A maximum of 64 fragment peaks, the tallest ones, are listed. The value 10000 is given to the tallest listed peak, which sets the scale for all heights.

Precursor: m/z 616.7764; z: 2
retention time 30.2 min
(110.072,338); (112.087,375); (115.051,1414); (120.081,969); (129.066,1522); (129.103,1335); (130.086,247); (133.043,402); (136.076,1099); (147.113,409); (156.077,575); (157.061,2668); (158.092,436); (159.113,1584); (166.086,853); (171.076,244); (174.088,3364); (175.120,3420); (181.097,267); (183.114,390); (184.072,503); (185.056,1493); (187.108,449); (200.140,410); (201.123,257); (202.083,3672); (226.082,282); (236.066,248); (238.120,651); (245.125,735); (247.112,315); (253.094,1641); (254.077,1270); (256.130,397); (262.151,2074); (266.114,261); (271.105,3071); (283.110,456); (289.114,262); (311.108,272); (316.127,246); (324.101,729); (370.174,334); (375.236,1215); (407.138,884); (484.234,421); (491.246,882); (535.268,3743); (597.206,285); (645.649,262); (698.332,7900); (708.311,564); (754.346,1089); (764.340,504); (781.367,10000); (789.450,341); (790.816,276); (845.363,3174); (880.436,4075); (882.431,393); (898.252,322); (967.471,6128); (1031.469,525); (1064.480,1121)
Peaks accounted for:
y1 +R: 175.120
y2 +S: 262.151
y3 +I: 375.236
y4 +C(+57.02): 535.268
y5 +Y: 698.332
y6 +M(+15.99): 845.363
y8 +SV: 1031.469
b2 +NS: 202.083
b3 +S: 289.114
y1-NH3: 158.092
y2-NH3: 245.125
y6-CH4SO: 781.367
y7-CH4SO: 880.436
y8-CH4SO: 967.471
b2-H2O: 184.072
b2-NH3: 185.056
b3-H2O: 271.105
b4-H2O: 370.174
a2: 174.088
SV-CO internal: 159.113
IS-H2O internal: 183.114
SV internal: 187.108
IS internal: 201.123
VM(+15.99) internal: 247.112
M(+15.99)Y-CO internal: 283.110
M(+15.99)Y internal: 311.108
YC(+57.02) internal: 324.101
imm R-NH3: 112.087
imm C(cam): 133.043
imm Y: 136.076
Peptide candidates: {"NSSVM(+15.99)YC(+57.02)ISR": "99%"}
Modified residues: oxidation on M5 and carbamidomethylation on C7; Calculated mass: 1231.5325 Da; Precursor error: +4.6 ppm; Matched intensity: 73%; Cleavages seen: 8 of 9; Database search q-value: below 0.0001; Protein: Lipoprotein (HMPREF9195_00111, A0AA87NTA4); Position in protein: 126-135; Order not shown by the fragments: N1-S2

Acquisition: Cell pellets lysed in SDS/DTT with heating and sonication, FASP digestion with trypsin, desalted; nanoLC on a 50 cm C18 column with a 90 min gradient; Q Exactive data-dependent top-10 HCD. The sample: material: cell pellet. The proteins were cleaved with trypsin. The data come from Q Exactive.